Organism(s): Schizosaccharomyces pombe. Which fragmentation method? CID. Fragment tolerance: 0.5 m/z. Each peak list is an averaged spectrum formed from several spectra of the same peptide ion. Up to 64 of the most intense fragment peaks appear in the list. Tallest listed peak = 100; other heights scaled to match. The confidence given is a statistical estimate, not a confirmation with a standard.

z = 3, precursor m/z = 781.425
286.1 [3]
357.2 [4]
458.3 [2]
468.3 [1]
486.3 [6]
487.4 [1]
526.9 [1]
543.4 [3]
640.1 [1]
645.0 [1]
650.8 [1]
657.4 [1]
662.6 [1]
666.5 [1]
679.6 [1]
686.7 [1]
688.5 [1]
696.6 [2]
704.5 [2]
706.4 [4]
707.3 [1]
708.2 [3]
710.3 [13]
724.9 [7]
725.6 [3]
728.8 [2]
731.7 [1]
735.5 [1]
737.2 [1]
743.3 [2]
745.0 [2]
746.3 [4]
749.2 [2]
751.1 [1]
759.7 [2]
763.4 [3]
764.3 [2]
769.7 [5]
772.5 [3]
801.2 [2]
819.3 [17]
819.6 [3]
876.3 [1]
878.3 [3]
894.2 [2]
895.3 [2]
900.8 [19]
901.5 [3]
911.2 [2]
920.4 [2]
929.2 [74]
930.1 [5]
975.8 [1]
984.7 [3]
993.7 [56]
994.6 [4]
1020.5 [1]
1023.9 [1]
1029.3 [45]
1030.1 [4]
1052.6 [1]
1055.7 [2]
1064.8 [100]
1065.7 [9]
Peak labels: y13++ 724.9, y15++ 819.3, y16++ 900.8, y17++ 929.2, y18++ 993.7, y19++ 1029.3, y20++ 1064.8, y20+++ 710.3, b3+ 286.1, b4+ 357.2, b5+ 486.3, b6+ 543.4, b7+ 706.4, y18-H2O++ 984.7, y20-H2O++ 1055.7, b5+ iso1 487.4, b7+ iso1 707.3
Suggested sequence: DVAAEGYSTGIILSQLHDVLLK
How sure: 0.99
Also possible: nothing close
Calculated mass: 2341.2529 Da | Intensity explained: 78% | Bond coverage: 7 of 21 | Protein's organism: Schizosaccharomyces pombe